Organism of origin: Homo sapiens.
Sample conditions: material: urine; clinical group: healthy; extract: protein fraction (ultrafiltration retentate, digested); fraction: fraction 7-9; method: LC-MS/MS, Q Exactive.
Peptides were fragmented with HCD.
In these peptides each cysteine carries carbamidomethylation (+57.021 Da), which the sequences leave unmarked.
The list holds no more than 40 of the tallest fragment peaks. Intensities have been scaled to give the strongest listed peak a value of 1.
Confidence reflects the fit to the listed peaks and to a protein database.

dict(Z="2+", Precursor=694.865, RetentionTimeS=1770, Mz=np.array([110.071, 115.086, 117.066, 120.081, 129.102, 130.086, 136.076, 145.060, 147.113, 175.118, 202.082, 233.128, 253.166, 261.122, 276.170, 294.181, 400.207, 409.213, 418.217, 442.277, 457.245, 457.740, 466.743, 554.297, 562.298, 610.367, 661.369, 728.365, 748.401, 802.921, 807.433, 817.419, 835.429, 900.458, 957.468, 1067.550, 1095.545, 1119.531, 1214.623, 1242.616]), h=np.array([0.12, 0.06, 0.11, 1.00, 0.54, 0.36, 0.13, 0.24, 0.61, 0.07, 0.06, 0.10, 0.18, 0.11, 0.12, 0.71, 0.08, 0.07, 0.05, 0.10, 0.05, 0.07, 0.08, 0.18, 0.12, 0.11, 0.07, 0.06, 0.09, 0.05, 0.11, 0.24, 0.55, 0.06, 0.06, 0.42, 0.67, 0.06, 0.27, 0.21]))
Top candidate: LRYEVSSPYFK
Assignment confidence: confident, 99%
Not ruled out: none in contention
Modified residues: none
Molecular formula: C66H97N15O18
Calculated mass: 1387.7136 Da
Explained intensity: 86%
From protein: Cadherin-13 (CDH13, P55290)
Protein positions: 64-74
Taxon: Homo sapiens
Neutral mass: 1387.715 Da
Stretches of unproven order: L1-R2, Y3-E4
Explained peaks: 147.113 -> y1, 294.181 -> y2, 457.245 -> y3, 554.297 -> y4, 728.365 -> y6, 1119.531 -> y9, 562.298 -> b4, 661.369 -> b5, 748.401 -> b6, 835.429 -> b7, 418.217 -> b7(2+), 466.743 -> b8(2+), 1095.545 -> b9, 1242.616 -> b10, 129.102 -> y1-H2O, 130.086 -> y1-NH3, 276.170 -> y2-H2O, 253.166 -> b2-NH3, 817.419 -> b7-H2O, 409.213 -> b7-H2O(2+), 457.740 -> b8-H2O(2+), 807.433 -> a7, 1067.550 -> a9, 1214.623 -> a10, 233.128 -> PY-CO internal, 261.122 -> PY internal, 120.081 -> imm(F), 136.076 -> imm(Y)